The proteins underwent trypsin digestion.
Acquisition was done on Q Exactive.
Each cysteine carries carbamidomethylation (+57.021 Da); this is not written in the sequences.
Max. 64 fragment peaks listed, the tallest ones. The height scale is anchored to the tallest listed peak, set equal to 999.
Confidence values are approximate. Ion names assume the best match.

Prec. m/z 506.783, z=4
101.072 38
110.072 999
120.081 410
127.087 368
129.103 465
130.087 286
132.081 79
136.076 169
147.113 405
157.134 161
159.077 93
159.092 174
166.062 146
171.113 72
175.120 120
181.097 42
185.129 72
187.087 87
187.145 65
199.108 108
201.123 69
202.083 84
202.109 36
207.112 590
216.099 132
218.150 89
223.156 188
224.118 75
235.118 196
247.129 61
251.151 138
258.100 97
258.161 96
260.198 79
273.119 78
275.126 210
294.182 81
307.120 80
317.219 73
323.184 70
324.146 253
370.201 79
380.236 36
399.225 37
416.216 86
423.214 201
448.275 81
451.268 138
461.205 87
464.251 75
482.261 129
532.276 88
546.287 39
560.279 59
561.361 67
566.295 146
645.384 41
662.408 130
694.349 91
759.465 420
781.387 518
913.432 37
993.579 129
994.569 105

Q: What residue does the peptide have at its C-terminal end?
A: K (lysine).

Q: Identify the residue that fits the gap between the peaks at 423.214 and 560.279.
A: It works out to 137.065, which fits histidine (H) (residue mass 137.059).

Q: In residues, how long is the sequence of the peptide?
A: Number of residues: 18.

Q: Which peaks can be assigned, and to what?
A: 110.072 Imm-H | 129.103 y1-H2O | 130.087 y1-NH3 | 147.113 y1 | 159.092 Imm-W | 258.161 a2 | 260.198 y2 | 380.236 y7++ | 399.225 int PTLS | 416.216 b7++ | 423.214 b3 | 448.275 y4 | 461.205 int WHH | 532.276 a4 | 560.279 b4 | 561.361 y5 | 645.384 y6-NH3 | 662.408 y6 | 759.465 y7 | 993.579 y9

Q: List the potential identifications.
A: VWHHISAVTPHPTLSTIK (99%)